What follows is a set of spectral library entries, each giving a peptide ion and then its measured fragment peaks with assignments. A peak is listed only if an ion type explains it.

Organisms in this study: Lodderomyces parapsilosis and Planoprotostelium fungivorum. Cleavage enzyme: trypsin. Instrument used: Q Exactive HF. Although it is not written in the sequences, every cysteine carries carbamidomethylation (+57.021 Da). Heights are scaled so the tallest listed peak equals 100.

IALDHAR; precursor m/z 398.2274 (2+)
157.133, int 45 a(2)
175.118, int 40 y(1)
185.128, int 26 b(2)
253.093, int 15 internal-DH
366.183, int 17 y(3)-NH3
383.213, int 100 y(3)
498.242, int 39 y(4)
611.325, int 43 y(5)
682.357, int 56 y(6)
Posterior probability: 0.99

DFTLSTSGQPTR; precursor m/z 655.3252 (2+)
120.081, int 48 immonium F
175.119, int 37 y(1)
235.107, int 100 a(2)
263.101, int 54 b(2)
346.140, int 50 b(3)-H2O
356.191, int 23 y(3)-NH3
364.150, int 34 b(3)
558.292, int 29 y(5)
746.375, int 40 y(7)
833.415, int 98 y(8)
Posterior probability: 0.99

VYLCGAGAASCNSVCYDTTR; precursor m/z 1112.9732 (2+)
133.043, int 23 immonium C(cam)
136.075, int 77 immonium Y
175.119, int 19 y(1)
218.058, int 15 internal-CG
235.143, int 80 a(2)
263.139, int 100 b(2)
274.122, int 14 internal-LC
289.095, int 44 internal-CGA
376.221, int 25 b(3)
377.214, int 85 y(3)
492.237, int 17 y(4)
655.308, int 20 y(5)
815.327, int 33 y(6)
1001.441, int 17 y(8)
1275.504, int 19 y(10)
1362.525, int 34 y(11)
1433.557, int 47 y(12)
1561.623, int 43 y(14)
1689.701, int 28 y(16)
Posterior probability: 0.99

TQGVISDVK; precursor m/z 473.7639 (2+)
129.102, int 51 y(1)-H2O
130.087, int 35 y(1)-NH3
147.113, int 66 y(1)
157.097, int 9 internal-GV
173.129, int 8 internal-IS-CO
186.088, int 7 internal-QG
201.123, int 9 internal-IS
212.103, int 11 b(2)-H2O
228.171, int 10 y(2)-H2O
230.114, int 45 b(2)
246.181, int 100 y(2)
270.181, int 21 internal-GVI
285.157, int 8 internal-QGV
287.135, int 26 b(3)
298.139, int 16 internal-ISD-H2O
316.151, int 33 internal-ISD
361.209, int 18 y(3)
415.218, int 9 internal-VISD
430.231, int 10 y(4)-H2O
448.240, int 57 y(4)
543.311, int 7 y(5)-H2O
561.325, int 36 y(5)
717.415, int 54 y(7)
828.444, int 9 y(8)-NH3
Posterior probability: 0.99

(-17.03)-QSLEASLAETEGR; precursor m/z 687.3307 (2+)
158.092, int 19 y(1)-NH3
175.119, int 39 y(1)
201.086, int 17 internal-EA
232.140, int 54 y(2)
243.133, int 62 internal-LE
284.159, int 18 a(3)
294.144, int 28 b(3)-H2O
312.156, int 56 b(3)
314.171, int 14 internal-LEA
361.180, int 22 y(3)
413.204, int 15 a(4)
441.197, int 56 b(4)
462.230, int 54 y(4)
591.272, int 51 y(5)
662.312, int 92 y(6)
775.394, int 46 y(7)
862.428, int 100 y(8)
933.454, int 43 y(9)
Posterior probability: 0.99

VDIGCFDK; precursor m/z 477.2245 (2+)
120.081, int 91 immonium F
129.102, int 95 y(1)-H2O
130.086, int 46 y(1)-NH3
133.043, int 28 immonium C(cam)
147.112, int 66 y(1)
187.107, int 55 a(2)
215.103, int 37 b(2)
262.139, int 48 y(2)
409.208, int 62 y(3)
626.260, int 100 y(5)
739.339, int 36 y(6)
Posterior probability: 0.99